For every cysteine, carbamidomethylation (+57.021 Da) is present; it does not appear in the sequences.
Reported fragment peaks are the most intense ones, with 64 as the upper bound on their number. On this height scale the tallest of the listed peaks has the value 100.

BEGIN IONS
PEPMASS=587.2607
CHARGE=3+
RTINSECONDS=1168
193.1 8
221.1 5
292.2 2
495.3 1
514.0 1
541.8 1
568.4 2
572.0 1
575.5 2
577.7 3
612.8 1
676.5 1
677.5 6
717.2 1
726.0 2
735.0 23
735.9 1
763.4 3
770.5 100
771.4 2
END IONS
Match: GYADEAAFAKDDTEEK
Estimated confidence: 90%
PTMs: none
Formula: C75H110N18O31
Calculated mass: 1758.7584 Da
Precursor error: +1.0 ppm
Bond coverage: 4 of 15
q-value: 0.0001
Order not fixed by the main ion series: G1-Y2, E5-A6, A7-K16
Interpreted peaks:
ion	m/z
y10^2	577.7
y12^2 +EA	677.5
y13^2 +D	735.0
y14^2 +A	770.5
b2 +GY	221.1
y13-H2O^2	726.0
a2	193.1

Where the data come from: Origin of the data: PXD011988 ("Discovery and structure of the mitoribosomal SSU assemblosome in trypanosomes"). Organism of origin: Trypanosoma brucei brucei TREU927. Sample details: strain: TREU927; material: affinity-purified mitoribosomal small subunit assembly intermediate. Peptides were produced with trypsin as the protease. Instrument: LTQ Orbitrap Elite. The fragment scans are low resolution (about ±0.5 m/z).